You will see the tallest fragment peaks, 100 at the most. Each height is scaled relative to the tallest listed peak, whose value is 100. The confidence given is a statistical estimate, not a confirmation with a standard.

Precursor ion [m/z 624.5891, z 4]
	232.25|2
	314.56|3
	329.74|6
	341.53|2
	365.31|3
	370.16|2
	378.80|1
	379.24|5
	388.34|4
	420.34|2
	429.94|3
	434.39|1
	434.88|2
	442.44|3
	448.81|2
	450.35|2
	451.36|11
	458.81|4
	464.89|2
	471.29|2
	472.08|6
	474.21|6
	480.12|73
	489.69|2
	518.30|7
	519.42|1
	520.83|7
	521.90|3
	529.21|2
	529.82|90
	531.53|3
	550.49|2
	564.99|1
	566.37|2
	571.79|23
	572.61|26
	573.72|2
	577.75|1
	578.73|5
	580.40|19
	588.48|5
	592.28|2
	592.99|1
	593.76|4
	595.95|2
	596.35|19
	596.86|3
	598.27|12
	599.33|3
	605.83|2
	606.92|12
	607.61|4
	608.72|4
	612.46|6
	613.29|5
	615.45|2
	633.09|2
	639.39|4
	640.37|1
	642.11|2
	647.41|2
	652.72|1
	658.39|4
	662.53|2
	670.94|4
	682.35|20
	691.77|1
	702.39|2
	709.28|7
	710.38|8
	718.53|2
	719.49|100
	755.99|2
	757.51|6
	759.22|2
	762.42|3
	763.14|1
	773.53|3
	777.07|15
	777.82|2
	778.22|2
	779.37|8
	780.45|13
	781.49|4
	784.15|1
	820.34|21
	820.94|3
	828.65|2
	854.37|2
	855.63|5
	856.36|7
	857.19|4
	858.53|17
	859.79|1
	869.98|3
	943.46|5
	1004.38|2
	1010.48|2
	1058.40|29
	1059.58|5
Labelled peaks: b4++ at 379.24; y1 at 451.36; y7+++ at 480.12; b6++ at 529.82; b9+++ at 572.61; y2 at 580.40; b10+++ at 596.35; y5++ at 606.92; y6++ at 670.94; b12+++ at 682.35; y7++ at 719.49; b4 at 757.51; y4-H2O at 762.42; y8++ at 777.07; y4 at 780.45; y4 isotope at 781.49; b9++ at 858.53; y9++ at 869.98; b5 at 943.46; b6 at 1058.40; b6 isotope at 1059.58
Proposed peptides:
#1 (+304.21)-HGEEWDPQK(+304.21)AEEK(+304.21) [0.99]
Modifications: a TMTpro tag on the N-terminus, a TMTpro tag on K9 and a TMTpro tag on K13
Chemical formula: C92[13C]21H174N22[15N]6O34
Monoisotopic mass: 2494.3274 Da
Precursor error: -0.0 ppm
Matched intensity: 63%
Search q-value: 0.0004
Source protein: Sperm-associated antigen 7 (Spag7, Q7TNE3)
Residues the ladder does not order: H1-E4

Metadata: The biological source of the sample is Mus musculus. The sample: material: retina; mixed conditions: nine mouse strains at 4, 12 and 18 months, both sexes, plus pooled carrier channel. The digest was prepared with trypsin. Spectra from Orbitrap Eclipse, fragmentation method CID. Fragment m/z values are accurate only to about 0.5.